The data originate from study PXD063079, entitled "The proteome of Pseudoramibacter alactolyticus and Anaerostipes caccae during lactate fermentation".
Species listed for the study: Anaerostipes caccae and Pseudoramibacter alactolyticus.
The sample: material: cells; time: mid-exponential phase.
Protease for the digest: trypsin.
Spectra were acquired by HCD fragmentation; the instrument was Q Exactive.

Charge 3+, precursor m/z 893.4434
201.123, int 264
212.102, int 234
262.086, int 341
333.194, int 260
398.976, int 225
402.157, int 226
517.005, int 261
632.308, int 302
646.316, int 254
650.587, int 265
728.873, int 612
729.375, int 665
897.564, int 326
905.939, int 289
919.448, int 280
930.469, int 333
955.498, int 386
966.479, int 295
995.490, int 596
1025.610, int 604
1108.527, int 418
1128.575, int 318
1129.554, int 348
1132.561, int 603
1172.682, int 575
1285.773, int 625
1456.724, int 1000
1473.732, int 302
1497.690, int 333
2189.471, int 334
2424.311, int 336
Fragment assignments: 333.194 (y2) | 995.490 (y7) | 1132.561 (y8) | 1456.724 (y11) | 728.873 (y11(2+)) | 632.308 (b6) | 930.469 (b9) | 729.375 (y11(2+) M+1)
Putative IDs:
1. GKGM[Oxidation]EILANYEPNLHFISEWWK: good
Modified residues: oxidation on M4; Molecular formula: C125H180N30O34S; Mass error: +3.2 ppm; Bond coverage: 6 of 21; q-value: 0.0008; From protein: Glucose-6-phosphate isomerase (pgi, B0MH85); Protein positions: 264-285; Neutral mass: 2677.308 Da; Order taken from the database: G1-I6, L7-N9, Y10-E11, P12-L14, F16-W20, W21-K22